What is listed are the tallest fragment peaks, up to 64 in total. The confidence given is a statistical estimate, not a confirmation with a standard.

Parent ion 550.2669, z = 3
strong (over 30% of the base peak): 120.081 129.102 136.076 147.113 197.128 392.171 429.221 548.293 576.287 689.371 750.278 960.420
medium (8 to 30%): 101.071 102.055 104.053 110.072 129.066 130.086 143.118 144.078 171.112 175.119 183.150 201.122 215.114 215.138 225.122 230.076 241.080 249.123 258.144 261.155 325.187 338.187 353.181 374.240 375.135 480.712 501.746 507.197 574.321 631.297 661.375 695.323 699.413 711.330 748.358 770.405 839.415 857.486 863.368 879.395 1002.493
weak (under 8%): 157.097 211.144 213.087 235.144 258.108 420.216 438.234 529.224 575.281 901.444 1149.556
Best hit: RTGNFIPINEDGC[Carbamidomethyl]R
Est. probability: 0.99
Mods: carbamidomethylation on C13 | Formula: C68H109N23O23S | Error: +0.1 ppm | Intensity explained: 40% | Cleavages seen: 8 of 13 | Organism: Mus musculus | Precursor neutral mass: 1647.779 Da | Residues whose order the peaks leave open: R1-N4, N9-E10, G12-C13
Assignments: immonium E 102.055 | immonium F 120.081 | y1 175.119 | b4++ 215.114 | int(PIN) 325.187 | y3 392.171 | b4 429.221 | y8++ 480.712 | y4 507.197 | a5 548.293 | b5 576.287 | a6 661.375 | b6 689.371 | y6 750.278 | y7 863.368 | y8 960.420

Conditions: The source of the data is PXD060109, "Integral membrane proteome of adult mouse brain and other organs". Species of origin: Mus musculus. Sample details: genotype: wild type; material: bladder; extract: integral membrane fraction (carbonate-extracted); time: adult. Proteolysis: trypsin.